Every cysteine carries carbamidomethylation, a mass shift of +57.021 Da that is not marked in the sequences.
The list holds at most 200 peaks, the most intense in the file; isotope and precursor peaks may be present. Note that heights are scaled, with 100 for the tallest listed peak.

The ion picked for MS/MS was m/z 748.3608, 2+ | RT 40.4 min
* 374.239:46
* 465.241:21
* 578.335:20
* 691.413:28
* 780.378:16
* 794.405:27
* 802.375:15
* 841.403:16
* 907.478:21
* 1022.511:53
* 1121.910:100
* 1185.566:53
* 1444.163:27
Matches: {"YFYDITDLGNFK": "very strong, 99%"}
Error: +2.6 ppm
Cleavages seen: 6 of 11
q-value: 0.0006
Observed mass: 1494.707 Da
Residues the ladder does not order: Y1-F2, T6-D7, G9-K12
Ion assignments:
| m/z | ion |
|---|---|
| 465.241 | y4 |
| 578.335 | y5 |
| 794.405 | y7 |
| 907.478 | y8 |
| 1022.511 | y9 |
| 1185.566 | y10 |

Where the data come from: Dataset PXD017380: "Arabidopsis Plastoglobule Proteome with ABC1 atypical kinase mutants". The sample material stems from Arabidopsis thaliana. Protein digestion was performed with trypsin. The data come from Q Exactive.